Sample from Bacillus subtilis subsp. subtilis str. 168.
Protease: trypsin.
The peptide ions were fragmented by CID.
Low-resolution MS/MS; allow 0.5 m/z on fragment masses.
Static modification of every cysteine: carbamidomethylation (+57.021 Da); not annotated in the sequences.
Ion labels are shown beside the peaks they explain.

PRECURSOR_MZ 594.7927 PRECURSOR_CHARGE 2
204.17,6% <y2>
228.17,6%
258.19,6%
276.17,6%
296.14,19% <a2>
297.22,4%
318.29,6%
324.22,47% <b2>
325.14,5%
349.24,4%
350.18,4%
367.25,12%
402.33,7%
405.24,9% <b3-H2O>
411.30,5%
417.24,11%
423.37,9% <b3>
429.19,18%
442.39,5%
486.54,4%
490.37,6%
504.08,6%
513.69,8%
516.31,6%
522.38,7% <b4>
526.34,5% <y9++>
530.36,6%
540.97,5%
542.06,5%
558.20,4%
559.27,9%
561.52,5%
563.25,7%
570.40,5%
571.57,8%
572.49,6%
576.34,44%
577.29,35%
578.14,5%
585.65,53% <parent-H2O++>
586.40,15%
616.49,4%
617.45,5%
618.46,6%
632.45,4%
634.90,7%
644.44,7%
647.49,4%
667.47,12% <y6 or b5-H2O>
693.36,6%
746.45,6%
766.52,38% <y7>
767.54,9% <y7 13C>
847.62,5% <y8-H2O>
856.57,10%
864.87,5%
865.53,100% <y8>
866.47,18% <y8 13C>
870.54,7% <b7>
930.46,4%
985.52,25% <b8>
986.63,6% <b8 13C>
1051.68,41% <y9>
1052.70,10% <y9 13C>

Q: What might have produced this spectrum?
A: HWVVYNADGK - confident, 99%

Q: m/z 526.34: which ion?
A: Assignment for m/z 526.34: y9++, i.e. the last 9 residues (WVVYNADGK), charge 2+.